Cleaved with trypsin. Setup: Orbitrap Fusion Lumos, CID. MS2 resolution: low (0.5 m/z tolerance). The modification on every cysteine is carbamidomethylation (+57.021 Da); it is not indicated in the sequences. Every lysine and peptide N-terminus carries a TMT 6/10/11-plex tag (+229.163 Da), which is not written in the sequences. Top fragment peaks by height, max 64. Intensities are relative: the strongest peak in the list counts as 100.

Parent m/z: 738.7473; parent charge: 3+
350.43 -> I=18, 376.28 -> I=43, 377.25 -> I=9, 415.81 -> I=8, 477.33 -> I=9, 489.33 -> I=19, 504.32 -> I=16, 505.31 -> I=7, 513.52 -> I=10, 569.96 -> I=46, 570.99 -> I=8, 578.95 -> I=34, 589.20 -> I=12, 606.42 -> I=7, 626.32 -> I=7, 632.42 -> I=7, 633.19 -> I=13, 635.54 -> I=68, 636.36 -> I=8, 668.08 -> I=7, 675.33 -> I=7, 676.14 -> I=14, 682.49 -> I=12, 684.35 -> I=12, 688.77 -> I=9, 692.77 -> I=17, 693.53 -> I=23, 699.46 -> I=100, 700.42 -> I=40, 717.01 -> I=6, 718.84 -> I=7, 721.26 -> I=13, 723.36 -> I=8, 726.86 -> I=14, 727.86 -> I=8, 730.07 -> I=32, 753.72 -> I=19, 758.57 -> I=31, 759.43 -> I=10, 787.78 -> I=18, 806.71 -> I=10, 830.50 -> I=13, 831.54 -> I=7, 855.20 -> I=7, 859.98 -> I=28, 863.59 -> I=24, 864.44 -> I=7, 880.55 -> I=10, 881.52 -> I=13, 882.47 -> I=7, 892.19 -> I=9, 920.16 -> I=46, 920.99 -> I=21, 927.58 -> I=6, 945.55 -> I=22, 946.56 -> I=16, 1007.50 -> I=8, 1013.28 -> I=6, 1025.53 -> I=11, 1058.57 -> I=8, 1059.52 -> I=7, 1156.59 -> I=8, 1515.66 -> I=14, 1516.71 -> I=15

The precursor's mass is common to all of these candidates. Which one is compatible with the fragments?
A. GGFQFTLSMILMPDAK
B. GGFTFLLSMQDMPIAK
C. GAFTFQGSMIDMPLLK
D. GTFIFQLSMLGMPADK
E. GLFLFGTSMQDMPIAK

Which one? C, GAFTFQGSMIDMPLLK. Matched b and y ions per candidate: 1 for A, 1 for B, 16 for C, 1 for D and 3 for E.

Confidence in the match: 0.99
Ions assigned: y1 at 376.28, y2 at 489.33, y4 at 699.46, y4^2 at 350.43, y5 at 830.50, y5^2 at 415.81, y6 at 945.55, y7 at 1058.57, b3 at 505.31, b4 at 606.42, b6 at 881.52, b8 at 1025.53, b8^2 at 513.52, b9 at 1156.59, b9^2 at 578.95, b10^2 at 635.54, b11^2 at 692.77, b12 at 1515.66, b12^2 at 758.57, b14^2 at 863.59, b15^2 at 920.16, y4-NH3 at 682.49, y6-H2O at 927.58, b8-H2O at 1007.50, b8-H2O^2 at 504.32, b9-H2O^2 at 569.96, b10-H2O^2 at 626.32, a3 at 477.33, y1 M+1 at 377.25, y4 M+1 at 700.42, y5 M+1 at 831.54, b6 M+1 at 882.47, y6 M+1 at 946.56, y7 M+1 at 1059.52, b12 M+1 at 1516.71